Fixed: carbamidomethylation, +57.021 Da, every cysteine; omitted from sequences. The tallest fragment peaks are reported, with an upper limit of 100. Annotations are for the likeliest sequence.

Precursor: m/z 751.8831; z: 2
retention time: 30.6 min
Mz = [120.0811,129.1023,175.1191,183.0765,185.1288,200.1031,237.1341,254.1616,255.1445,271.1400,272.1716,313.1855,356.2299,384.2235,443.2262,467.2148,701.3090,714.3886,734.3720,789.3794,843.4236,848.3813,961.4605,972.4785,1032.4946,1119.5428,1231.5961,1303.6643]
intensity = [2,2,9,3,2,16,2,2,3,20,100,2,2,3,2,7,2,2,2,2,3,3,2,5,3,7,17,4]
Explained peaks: y1 at 175.12 | y2 at 272.17 | y6 at 714.39 | y8 at 972.48 | y9 at 1119.54 | y11 at 1303.66 | b2 at 200.10 | b3 at 271.14 | b4 at 384.22 | b7 at 789.38 | b11 at 1231.60 | y2-H2O at 254.16 | y2-NH3 at 255.14 | b2-NH3 at 183.08 | a4 at 356.23 | AL internal at 185.13 | QAL internal at 313.19 | AQKD internal at 443.23 | imm(F) at 120.08
Match: AQALFEEAQKDPR, 0.99
PTMs: none
Chemical formula: C65H103N19O22
Error: -0.6 ppm
Explained intensity: 89%
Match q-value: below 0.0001
Source protein: TPR domain protein (MXAN_1948, Q1DAY7)
Location: 1085-1097
Organism: Myxococcus xanthus
Observed mass: 1501.752 Da

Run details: The sample is from Myxococcus xanthus DK 1622. Conditions of this sample: strain: DK1622 derivative. For digestion, trypsin was used. Spectrometer: Q Exactive.